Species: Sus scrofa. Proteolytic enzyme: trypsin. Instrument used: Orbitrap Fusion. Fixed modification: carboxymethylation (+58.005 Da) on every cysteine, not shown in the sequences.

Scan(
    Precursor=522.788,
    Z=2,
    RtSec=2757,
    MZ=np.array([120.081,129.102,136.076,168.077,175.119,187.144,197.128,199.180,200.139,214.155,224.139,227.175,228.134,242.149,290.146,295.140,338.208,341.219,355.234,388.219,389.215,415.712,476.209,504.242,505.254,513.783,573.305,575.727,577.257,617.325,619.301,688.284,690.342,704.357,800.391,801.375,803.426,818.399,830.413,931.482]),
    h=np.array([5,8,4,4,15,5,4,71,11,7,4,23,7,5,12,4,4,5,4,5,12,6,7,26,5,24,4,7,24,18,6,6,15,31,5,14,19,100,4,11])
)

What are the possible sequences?
LLNSIDVDR
How sure: firm, 99%
Could also be: none

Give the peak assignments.
  175.119 y1
  199.180 a2
  200.139 internal LN-CO
  227.175 b2
  228.134 internal LN
  290.146 y2
  341.219 b3
  389.215 y3
  504.242 y4
  513.783 p-H2O²⁺
  617.325 y5
  704.357 y6
  800.391 y7-H2O
  801.375 y7-NH3
  818.399 y7
  931.482 y8
Likely co-fragmented peptide: QLLLTADDR/2 at m/z 522.79, with b2 242.149, b3 355.234, y4 476.209, y5 577.257, y6 690.342, y7 803.426